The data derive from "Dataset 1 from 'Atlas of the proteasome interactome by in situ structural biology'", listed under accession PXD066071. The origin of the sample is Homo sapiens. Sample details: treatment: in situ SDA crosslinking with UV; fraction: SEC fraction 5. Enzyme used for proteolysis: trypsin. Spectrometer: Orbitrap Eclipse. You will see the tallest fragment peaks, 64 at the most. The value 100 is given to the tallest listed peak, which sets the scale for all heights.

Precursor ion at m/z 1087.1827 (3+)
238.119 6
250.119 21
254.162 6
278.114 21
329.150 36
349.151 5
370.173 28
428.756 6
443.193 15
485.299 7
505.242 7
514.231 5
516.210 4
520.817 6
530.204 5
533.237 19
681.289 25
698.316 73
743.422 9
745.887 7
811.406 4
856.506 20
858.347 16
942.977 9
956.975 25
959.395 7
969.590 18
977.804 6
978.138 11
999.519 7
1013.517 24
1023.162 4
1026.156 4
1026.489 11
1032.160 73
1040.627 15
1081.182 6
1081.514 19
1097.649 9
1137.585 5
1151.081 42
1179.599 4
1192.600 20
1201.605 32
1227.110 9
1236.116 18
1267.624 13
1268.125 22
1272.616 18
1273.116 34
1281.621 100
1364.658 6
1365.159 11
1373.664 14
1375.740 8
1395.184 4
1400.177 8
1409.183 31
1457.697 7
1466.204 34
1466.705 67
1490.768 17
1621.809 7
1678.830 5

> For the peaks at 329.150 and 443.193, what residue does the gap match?
The match is asparagine (N): gap 114.043, residue mass 114.043.

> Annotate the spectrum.
329.150 (y2), 443.193 (y3), 514.231 (y4), 698.316 (y6), 858.347 (y7), 959.395 (y8), 254.162 (b2), 743.422 (b7), 856.506 (b8), 428.756 (b8 2+), 969.590 (b9), 485.299 (b9 2+), 1040.627 (b10), 520.817 (b10 2+), 1097.649 (b11), 1375.740 (b13), 1490.768 (b14), 745.887 (b14 2+), 1621.809 (b15), 811.406 (b15 2+), 1678.830 (b16), 956.975 (b18 2+), 1013.517 (b19 2+), 1151.081 (b21 2+), 1201.605 (b22 2+), 1281.621 (b23 2+), 1373.664 (b25 2+), 1409.183 (b26 2+), 1466.204 (b27 2+), 681.289 (y6-NH3), 1192.600 (b22-H2O 2+), 1272.616 (b23-H2O 2+), 1273.116 (b23-NH3 2+), 1364.658 (b25-H2O 2+), 1365.159 (b25-NH3 2+), 1400.177 (b26-H2O 2+), 1457.697 (b27-NH3 2+), 1081.182 (p-H2O 3+), 1081.514 (p-NH3 3+), 250.119 (internal-NY-CO), 278.114 (internal-NY), 349.151 (internal-ANY), 370.173 (internal-PSAN), 533.237 (internal-PSANY), 1466.705 (b27 2+ isotope)

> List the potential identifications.
RPYGVGLLIAGYDDMGPHIFQTC[+57.0215]PSANYF 99%

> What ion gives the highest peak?
The peak at m/z 1281.621 is assigned to b23 2+, which represents the first 23 residues (RPYGVGLLIAGYDDMGPHIFQTC), charge 2+.

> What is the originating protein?
Proteasome subunit alpha type-1 (PSMA1, P25786), residues 126 to 154.

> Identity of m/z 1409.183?
What appears at m/z 1409.183 is b26 2+, namely the first 26 residues (RPYGVGLLIAGYDDMGPHIFQTCPSA), charge 2+.

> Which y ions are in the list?
y2, y3, y4, y6, y7 and y8.